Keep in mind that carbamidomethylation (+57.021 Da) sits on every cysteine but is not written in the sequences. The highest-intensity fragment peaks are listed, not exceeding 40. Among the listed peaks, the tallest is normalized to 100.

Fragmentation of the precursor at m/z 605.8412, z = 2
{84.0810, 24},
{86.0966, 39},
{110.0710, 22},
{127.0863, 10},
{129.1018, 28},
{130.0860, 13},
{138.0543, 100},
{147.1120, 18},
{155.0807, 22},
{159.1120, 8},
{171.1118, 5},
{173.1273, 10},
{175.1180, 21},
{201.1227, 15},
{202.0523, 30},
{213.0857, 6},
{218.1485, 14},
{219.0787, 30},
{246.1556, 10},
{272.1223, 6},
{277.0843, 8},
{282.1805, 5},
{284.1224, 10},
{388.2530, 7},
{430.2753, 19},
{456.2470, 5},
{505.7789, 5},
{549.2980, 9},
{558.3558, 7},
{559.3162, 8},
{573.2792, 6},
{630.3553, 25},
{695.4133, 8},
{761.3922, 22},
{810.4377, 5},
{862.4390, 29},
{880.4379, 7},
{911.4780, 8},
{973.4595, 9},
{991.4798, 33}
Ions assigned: 147.1120 y1, 218.1485 y2, 388.2530 y4, 558.3558 y6, 695.4133 y7, 810.4377 y8, 911.4780 y9, 456.2470 y9(2+), 505.7789 y10(2+), 549.2980 y11(2+), 201.1227 b2, 880.4379 b9, 129.1018 y1-18, 130.0860 y1-17, 282.1805 b3-18, 862.4390 b9-18, 173.1273 a2, 84.0810 immonium K-17, 86.0966 immonium L/I, 110.0710 immonium H
Best match: LSVTDHGIGIAK
Probability correct: 99%
Lower-ranked matches: nothing close
Mods: none | Chemical formula: C53H91N15O17 | Cleavages seen: 10 of 11 | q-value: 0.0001 | Organism: Nitrospira moscoviensis | Precursor neutral mass: 1209.668 Da
Probably mixed in: AM(ox)ETMAEALAR, 2+, precursor 605.28. Ions: 175.1180 y1, 219.0787 b2, 246.1556 y2, 430.2753 y4, 559.3162 y5, 630.3553 y6, 761.3922 y7, 991.4798 y9

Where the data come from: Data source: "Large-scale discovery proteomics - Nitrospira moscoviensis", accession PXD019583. Species of origin: Nitrospira moscoviensis. Experimental condition: run type: fraction series; strain: M-1; genome: NZ_CP011801.1; material: cells; medium: NOB mineral salts medium with nitrite; setting: membrane bioreactor, steady state; extract: soluble protein fraction, high pH reversed-phase fractionated; fraction: high pH fraction 4. Digestion: trypsin. Instrument of acquisition: Q Exactive.